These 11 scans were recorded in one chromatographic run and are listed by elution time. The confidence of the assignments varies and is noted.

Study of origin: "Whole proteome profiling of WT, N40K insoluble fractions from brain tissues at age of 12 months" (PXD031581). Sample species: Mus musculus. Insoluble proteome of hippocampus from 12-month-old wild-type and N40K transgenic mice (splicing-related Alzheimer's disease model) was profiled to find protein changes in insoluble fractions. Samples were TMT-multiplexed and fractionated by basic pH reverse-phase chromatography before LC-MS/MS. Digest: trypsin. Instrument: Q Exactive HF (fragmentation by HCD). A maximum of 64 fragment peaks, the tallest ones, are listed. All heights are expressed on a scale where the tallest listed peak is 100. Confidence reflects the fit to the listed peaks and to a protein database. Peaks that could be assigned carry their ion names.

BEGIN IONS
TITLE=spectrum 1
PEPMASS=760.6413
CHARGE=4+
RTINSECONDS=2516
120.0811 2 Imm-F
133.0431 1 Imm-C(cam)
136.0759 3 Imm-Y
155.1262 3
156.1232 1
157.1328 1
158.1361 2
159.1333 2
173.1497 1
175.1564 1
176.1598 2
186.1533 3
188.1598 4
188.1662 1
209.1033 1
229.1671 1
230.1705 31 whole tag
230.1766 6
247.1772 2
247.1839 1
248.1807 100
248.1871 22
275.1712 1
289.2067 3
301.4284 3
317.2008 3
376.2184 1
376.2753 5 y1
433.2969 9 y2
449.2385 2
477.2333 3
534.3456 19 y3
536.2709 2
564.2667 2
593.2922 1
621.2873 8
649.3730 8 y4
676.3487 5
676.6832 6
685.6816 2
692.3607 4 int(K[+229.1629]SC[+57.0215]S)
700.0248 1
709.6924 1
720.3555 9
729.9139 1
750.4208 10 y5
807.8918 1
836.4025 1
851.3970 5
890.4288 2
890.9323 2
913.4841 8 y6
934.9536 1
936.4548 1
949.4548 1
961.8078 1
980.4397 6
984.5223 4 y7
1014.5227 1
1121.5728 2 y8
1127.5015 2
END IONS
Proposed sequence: [+229.1629]-TK[+229.1629]SC[+57.0215]SGVMEFSTSGHAYTDTGK[+229.1629] at M+1
P(correct): 0.90
Monoisotopic mass: 3037.5094 Da
Bonds covered: 8 of 21
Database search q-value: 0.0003
Protein's organism: Mus musculus
Measured neutral mass: 3038.536 Da (M+1 peak)

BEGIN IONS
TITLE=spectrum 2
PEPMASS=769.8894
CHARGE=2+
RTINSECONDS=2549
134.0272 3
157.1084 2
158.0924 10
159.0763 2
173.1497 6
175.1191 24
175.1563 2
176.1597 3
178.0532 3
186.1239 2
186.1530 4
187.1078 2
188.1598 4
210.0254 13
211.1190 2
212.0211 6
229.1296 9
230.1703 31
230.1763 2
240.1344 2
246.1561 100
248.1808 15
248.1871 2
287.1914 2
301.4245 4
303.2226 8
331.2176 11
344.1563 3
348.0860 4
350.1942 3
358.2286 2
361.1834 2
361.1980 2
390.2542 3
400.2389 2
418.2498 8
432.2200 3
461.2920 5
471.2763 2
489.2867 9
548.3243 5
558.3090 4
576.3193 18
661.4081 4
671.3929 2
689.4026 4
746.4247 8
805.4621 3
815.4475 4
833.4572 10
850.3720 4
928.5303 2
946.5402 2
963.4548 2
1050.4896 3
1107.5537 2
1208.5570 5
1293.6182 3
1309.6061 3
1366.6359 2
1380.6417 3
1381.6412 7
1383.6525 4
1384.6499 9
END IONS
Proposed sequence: no reliable match
Measured neutral mass: 1537.764 Da

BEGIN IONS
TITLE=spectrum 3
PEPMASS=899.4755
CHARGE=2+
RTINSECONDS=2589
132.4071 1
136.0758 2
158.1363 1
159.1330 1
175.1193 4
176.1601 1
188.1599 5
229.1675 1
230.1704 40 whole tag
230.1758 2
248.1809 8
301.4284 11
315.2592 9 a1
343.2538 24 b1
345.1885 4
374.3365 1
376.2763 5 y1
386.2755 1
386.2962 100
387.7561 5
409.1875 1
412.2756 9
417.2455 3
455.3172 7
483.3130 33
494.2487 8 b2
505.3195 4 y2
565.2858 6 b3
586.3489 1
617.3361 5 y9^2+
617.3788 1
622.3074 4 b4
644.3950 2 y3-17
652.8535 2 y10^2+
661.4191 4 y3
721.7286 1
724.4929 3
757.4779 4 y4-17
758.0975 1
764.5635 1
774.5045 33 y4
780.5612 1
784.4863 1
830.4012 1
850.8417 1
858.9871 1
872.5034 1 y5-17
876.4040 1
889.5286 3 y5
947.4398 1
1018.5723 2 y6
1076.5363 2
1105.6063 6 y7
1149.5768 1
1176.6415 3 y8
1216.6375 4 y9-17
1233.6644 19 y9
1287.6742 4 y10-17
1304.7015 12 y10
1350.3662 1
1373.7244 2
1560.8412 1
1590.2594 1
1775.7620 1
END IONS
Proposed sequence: [+229.1629]-LC[+47.9847]AGASEDIREK[+229.1629]
P(correct): 0.90
Monoisotopic mass: 1796.9344 Da
Bonds covered: 11 of 11
Protein's organism: Mus musculus
Measured neutral mass: 1796.936 Da

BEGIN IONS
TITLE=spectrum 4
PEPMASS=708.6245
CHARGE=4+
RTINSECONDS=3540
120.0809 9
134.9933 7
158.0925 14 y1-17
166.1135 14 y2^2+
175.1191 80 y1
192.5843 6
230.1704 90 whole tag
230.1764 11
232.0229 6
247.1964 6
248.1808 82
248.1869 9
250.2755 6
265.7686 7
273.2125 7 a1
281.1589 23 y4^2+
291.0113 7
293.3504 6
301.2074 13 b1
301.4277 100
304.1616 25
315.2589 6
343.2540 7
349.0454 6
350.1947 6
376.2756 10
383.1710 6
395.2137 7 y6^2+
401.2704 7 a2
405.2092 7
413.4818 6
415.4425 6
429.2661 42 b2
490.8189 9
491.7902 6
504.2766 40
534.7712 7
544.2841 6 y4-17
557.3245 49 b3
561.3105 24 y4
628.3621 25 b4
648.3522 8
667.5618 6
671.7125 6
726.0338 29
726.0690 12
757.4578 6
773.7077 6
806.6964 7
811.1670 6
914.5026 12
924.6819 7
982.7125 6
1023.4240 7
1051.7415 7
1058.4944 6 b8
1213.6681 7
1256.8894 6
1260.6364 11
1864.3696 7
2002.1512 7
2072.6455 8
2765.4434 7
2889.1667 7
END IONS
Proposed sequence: [+229.1629]-AQQAEGEN[+0.9840]SSVRLELLSIDTERR
P(correct): 0.90
Monoisotopic mass: 2830.4624 Da
Bonds covered: 9 of 22
Protein's organism: Mus musculus
Measured neutral mass: 2830.469 Da

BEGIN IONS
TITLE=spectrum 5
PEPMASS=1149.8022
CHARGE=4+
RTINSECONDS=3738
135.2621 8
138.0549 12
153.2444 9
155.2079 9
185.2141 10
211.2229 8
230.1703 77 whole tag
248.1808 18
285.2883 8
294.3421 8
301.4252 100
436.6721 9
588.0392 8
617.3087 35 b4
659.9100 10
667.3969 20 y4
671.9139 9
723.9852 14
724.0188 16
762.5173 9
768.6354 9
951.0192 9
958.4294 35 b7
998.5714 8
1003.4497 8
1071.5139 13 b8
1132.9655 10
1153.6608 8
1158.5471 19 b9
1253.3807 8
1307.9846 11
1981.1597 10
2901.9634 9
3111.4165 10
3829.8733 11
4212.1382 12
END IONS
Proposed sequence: [+229.1629]-DSGQPEDLSHC[+57.0215]PMEEDSEK[+229.1629]PAEAQAPSSSATSLFSGK[+229.1629] at M+2
P(correct): 0.55
Measured neutral mass: 4595.180 Da (M+2 peak)

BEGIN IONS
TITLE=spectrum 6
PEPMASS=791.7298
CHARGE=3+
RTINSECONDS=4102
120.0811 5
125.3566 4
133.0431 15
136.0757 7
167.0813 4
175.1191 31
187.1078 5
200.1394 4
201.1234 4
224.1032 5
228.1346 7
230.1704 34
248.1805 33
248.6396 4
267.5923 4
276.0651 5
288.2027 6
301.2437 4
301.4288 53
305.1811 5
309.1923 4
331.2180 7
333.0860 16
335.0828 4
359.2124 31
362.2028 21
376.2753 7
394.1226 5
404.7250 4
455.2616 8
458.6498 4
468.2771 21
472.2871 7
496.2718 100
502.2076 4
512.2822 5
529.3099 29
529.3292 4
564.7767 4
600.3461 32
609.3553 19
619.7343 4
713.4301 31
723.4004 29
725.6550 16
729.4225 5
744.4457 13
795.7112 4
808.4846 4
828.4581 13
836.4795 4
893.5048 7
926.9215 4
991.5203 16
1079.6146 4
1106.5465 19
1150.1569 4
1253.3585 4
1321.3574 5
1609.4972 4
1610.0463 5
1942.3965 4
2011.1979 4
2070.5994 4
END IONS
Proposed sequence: not identified
Measured neutral mass: 2372.168 Da

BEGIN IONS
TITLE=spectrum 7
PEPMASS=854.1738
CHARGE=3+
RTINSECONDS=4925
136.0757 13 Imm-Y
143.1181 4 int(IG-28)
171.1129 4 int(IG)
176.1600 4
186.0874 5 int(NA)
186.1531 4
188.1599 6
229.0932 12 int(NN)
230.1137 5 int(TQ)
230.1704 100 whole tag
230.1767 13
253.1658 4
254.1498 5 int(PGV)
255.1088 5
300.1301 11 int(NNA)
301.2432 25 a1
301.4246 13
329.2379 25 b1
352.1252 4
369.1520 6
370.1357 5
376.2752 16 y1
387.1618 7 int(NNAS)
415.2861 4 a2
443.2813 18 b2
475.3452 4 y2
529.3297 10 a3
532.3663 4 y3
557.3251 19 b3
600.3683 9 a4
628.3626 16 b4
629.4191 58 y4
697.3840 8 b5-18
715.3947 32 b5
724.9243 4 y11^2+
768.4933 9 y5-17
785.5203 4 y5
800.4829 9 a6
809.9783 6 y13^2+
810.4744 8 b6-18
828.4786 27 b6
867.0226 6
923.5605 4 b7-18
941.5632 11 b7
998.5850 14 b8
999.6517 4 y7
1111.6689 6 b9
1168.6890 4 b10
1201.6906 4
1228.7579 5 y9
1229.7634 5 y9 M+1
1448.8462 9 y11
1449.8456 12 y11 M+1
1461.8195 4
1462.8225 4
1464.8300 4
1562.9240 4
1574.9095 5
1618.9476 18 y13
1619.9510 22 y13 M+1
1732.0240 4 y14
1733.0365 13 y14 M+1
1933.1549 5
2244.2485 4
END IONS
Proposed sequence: [+229.1629]-VNNASLIGLGYTQTLRPGVK[+229.1629] at M+1
P(correct): 0.90
Monoisotopic mass: 2558.4950 Da
Bonds covered: 17 of 19
Protein's organism: Mus musculus
Measured neutral mass: 2559.500 Da (M+1 peak)

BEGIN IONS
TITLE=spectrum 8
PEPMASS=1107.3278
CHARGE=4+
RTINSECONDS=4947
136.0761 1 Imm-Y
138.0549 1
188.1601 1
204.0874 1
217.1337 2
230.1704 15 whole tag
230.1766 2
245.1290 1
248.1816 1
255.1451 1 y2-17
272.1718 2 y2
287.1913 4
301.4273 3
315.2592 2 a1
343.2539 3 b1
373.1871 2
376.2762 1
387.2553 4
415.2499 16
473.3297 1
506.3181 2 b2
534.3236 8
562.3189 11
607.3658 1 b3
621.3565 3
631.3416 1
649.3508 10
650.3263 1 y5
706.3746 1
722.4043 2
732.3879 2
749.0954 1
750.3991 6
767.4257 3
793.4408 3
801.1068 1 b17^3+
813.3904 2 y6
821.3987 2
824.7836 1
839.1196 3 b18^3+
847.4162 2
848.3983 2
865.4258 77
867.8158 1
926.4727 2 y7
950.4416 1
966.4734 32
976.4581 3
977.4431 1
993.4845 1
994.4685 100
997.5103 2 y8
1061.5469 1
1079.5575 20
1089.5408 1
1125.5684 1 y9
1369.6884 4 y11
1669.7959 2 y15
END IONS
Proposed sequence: [+229.1629]-IYTLSSNK[+229.1629]PQRPGFSHENIQGGGEPFQALYNYTPR at M+1
P(correct): 0.75
Competing matches: [+229.1629]-IYTLSSNK[+229.1629]PQRPGFSHEN[+0.9840]IQGGGEPFQALYNYTPR, 0.05
Measured neutral mass: 4425.282 Da (M+1 peak)

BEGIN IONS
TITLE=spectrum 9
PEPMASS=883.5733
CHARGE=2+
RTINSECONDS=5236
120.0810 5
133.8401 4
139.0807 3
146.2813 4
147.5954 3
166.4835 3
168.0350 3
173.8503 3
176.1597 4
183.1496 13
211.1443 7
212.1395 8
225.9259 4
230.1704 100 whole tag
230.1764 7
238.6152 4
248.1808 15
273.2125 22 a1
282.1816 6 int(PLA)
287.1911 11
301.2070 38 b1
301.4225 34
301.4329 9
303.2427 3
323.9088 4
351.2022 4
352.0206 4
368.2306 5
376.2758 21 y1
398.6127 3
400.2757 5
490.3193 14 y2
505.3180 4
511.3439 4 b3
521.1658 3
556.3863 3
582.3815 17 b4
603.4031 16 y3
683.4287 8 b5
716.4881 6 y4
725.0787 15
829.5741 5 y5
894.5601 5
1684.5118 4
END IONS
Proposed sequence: [+229.1629]-APLATPRLLINK[+229.1629] at M+1
P(correct): 0.90
Monoisotopic mass: 1764.1391 Da
Bonds covered: 9 of 11
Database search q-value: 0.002
Protein's organism: Mus musculus
Measured neutral mass: 1765.132 Da (M+1 peak)

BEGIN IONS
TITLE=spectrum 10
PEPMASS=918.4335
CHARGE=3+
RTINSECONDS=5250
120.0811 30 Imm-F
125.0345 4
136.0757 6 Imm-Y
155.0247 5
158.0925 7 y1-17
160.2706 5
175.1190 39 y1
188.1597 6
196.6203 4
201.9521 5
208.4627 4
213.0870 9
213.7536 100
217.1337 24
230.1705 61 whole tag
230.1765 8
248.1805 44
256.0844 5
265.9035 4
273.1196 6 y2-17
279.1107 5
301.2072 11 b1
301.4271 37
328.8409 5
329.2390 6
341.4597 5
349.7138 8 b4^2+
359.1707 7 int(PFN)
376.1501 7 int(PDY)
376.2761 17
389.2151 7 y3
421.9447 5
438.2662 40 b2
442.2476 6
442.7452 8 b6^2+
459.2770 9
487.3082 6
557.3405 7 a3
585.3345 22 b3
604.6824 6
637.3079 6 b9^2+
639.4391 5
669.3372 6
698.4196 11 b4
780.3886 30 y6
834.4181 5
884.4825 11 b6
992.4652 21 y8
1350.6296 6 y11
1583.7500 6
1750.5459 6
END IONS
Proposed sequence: [+229.1629]-AHFLADMEEEPFNPDYVEVDR at M+1
P(correct): 0.99
Monoisotopic mass: 2751.2689 Da
Bonds covered: 11 of 20
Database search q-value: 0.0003
Protein's organism: Mus musculus
Measured neutral mass: 2752.279 Da (M+1 peak)

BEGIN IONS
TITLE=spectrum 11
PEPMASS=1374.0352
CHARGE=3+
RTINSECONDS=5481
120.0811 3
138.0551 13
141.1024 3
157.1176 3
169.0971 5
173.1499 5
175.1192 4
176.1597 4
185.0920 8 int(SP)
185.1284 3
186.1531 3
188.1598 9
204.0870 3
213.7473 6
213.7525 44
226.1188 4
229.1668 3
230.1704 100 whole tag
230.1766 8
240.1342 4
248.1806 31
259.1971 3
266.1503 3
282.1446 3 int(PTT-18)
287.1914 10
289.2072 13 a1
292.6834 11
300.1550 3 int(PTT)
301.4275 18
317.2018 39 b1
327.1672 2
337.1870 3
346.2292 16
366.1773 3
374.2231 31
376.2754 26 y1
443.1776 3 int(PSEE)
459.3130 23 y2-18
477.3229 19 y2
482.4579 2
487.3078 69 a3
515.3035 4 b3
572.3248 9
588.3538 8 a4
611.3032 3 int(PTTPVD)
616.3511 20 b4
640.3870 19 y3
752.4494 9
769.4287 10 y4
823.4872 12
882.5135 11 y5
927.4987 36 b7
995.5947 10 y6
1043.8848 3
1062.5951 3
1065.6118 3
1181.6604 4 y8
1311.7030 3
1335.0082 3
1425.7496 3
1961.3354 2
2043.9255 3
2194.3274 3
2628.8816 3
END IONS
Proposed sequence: [+229.1629]-SPTTPVDPERQWNLTSPSEETLNEGEILEYTK[+229.1629] at M+1
P(correct): 0.70
Competing matches: [+229.1629]-SPTTPVDPERQWNLTSPSEETLN[+0.9840]EGEILEYTK[+229.1629], 0.15
Protein's organism: Mus musculus
Measured neutral mass: 4119.084 Da (M+1 peak)